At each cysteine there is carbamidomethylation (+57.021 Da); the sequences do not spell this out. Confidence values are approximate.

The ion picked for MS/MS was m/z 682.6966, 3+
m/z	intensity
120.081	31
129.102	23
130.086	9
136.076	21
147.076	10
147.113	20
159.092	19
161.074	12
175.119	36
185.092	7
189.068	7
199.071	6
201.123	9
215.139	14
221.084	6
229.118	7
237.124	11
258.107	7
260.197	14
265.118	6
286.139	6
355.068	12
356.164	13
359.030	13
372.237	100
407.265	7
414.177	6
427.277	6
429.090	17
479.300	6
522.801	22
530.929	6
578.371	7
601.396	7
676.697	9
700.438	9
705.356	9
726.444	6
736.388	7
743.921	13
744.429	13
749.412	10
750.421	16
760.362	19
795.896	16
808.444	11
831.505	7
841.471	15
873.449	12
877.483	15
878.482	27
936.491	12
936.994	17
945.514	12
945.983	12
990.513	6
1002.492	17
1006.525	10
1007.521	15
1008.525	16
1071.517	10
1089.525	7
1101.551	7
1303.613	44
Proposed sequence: (pyro)-QYRESLLESVDWLIRR 99%
Elemental formula: C92H144N26O27
Theoretical neutral mass: 2045.0694 Da
Error: -0.7 ppm
Bond coverage: 8 of 15
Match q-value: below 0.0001
Measured neutral mass: 2045.068 Da
Residues the ladder does not order: Q1-R3, S5-L6, V10-D11, W12-R15
Explained peaks:
imm(Y)	136.076
imm(W)	159.092
y1	175.119
internal SL	201.123
y5++	372.237
b3-NH3	414.177
y3-NH3	427.277
y8++	522.801
p-H2O+++	676.697
y5-NH3	726.444
y12++	743.921
y12++ M+1	744.429
b6	760.362
y13++	808.444
y6-NH3	841.471
b7	873.449
y14-H2O++	877.483
b15++	936.491
b15++ M+1	936.994
b8	1002.492
b9-H2O	1071.517
b9	1089.525
b11	1303.613

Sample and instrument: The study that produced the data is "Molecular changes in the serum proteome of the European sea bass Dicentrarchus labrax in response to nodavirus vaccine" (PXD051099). Derived from Dicentrarchus labrax. Digestion was done with trypsin. MS instrument: Orbitrap Exploris 480.